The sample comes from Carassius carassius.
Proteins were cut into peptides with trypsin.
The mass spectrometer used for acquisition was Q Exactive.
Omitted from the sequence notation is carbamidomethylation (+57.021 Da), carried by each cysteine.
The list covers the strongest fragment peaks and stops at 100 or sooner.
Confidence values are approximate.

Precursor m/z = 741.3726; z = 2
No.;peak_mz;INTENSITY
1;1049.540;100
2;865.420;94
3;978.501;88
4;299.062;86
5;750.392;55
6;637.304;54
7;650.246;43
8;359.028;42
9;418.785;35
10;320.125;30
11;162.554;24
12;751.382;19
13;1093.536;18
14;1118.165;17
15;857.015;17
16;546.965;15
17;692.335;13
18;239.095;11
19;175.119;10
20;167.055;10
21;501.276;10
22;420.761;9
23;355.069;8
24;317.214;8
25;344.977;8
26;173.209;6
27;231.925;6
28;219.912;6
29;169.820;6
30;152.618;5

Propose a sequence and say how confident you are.
GDFIALDLGGSNFR 0.99

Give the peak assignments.
y1 175.119, y6 637.304, y7 750.392, y8 865.420, y9 978.501, y10 1049.540, b3 320.125

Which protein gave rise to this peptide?
hexokinase (LOC113112776, A0A6P6QLJ3, Carassius auratus), residues 78 to 91 (shared; other genes: 1).